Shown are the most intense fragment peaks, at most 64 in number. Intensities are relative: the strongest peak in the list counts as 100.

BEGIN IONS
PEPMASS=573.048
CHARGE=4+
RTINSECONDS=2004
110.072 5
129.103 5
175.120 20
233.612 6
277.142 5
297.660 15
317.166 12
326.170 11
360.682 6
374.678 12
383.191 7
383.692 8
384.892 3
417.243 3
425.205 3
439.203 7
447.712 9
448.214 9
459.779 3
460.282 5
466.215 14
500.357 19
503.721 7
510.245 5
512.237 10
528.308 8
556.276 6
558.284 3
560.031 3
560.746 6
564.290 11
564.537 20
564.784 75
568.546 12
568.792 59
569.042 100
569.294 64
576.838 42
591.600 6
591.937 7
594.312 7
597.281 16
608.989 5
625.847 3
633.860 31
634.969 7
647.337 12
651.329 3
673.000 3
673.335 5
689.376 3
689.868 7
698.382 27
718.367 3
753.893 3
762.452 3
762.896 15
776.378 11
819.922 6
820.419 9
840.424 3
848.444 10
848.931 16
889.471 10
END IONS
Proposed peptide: HRGDKGNEENPHRFDLLVR
Est. probability: 0.99
Modified residues: none | Chemical formula: C97H153N35O30 | Calculated monoisotopic mass: 2288.1523 Da | Cleavages seen: 13 of 18 | From protein: Beta-1,4-galactosyltransferase 3 (B4GALT3, O60512) | Position in protein: 291-309
Peak annotations: imm(H) at 110.072; y1 at 175.120; b4++ at 233.612; b2-NH3 at 277.142; b5++ at 297.660; b6-H2O++ at 317.166; b6++ at 326.170; b7-NH3++ at 374.678; b7++ at 383.191; y9+++ at 384.892; b8-NH3++ at 439.203; b8++ at 447.712; b4-H2O at 448.214; y7++ at 459.779; b4 at 466.215; y4 at 500.357; b9-NH3++ at 503.721; b9++ at 512.237; y8++ at 528.308; b10-NH3++ at 560.746; p-H2O++++ at 568.546; p-NH3++++ at 568.792; p-NH3++++ iso1 at 569.042; p-NH3++++ iso2 at 569.294; y9++ at 576.838; b5 at 594.312; b15+++ at 597.281; y10++ at 633.860; b16+++ at 634.969; b6 at 651.329; y11-H2O++ at 689.376; y11-NH3++ at 689.868; y11++ at 698.382; y12-H2O++ at 753.893; y6 at 762.452; y12++ at 762.896; y13++ at 819.922; y13++ iso1 at 820.419; y14++ at 848.444

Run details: The analysed material came from Homo sapiens. Cleavage enzyme: trypsin. Peptides were fragmented with HCD.